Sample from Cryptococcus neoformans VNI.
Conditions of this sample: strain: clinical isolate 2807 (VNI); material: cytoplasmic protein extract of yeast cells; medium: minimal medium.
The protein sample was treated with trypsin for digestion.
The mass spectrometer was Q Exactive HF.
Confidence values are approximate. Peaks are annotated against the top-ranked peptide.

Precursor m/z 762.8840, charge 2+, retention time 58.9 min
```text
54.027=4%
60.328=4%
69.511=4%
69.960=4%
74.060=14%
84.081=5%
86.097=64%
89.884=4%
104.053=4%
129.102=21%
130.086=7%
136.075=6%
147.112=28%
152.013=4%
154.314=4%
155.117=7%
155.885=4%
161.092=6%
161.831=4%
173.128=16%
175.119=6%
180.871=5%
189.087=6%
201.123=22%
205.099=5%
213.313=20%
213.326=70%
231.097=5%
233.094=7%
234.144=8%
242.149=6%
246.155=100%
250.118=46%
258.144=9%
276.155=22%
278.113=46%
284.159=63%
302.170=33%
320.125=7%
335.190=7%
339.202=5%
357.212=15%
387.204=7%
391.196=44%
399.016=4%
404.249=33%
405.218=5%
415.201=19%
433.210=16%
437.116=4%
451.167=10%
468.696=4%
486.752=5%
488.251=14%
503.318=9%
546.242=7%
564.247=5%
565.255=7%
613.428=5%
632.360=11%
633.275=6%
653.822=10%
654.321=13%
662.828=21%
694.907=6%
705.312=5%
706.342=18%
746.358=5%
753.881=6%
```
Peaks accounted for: {"y1 +K": 147.112, "y2 +E": 276.155, "y3 +K": 404.249, "y4 +V": 503.318, "y5 +E": 632.360, "y11 2+": 662.828, "y12 2+ +S": 706.342, "b2 +LS": 201.123, "b3 +T": 302.170, "b4 +M": 433.210, "b5 +M": 564.247, "y1-H2O": 129.102, "y1-NH3": 130.086, "y2-H2O": 258.144, "y11-H2O 2+": 653.822, "b3-H2O": 284.159, "b4-H2O": 415.201, "b5-H2O": 546.242, "b6-H2O": 633.275, "b7-H2O": 746.358, "a2": 173.128, "a4": 405.218, "prec-H2O 2+": 753.881, "int. ST-CO": 161.092, "int. ST": 189.087, "int. TM-CO": 205.099, "int. TM": 233.094, "int. STM": 320.125, "int. EVK-H2O": 339.202, "int. EVK": 357.212, "int. STMM": 451.167, "immonium T": 74.060, "immonium K-NH3": 84.081, "immonium L/I": 86.097, "immonium M": 104.053, "y11-H2O 2+ 13C": 654.321}
Peptide: LSTMMSIEEVKEK
Match probability: 99%
Modifications: none; Monoisotopic mass: 1523.7575 Da; Mass error: -2.7 ppm; Cleavages seen: 10 of 12; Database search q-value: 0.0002; Source protein: Fatty acid synthase subunit beta, fungi type (CNAG_02099, J9VVH4); Protein positions: 1953-1965; Observed mass: 1523.753 Da; Residues whose order the peaks leave open: S6-E8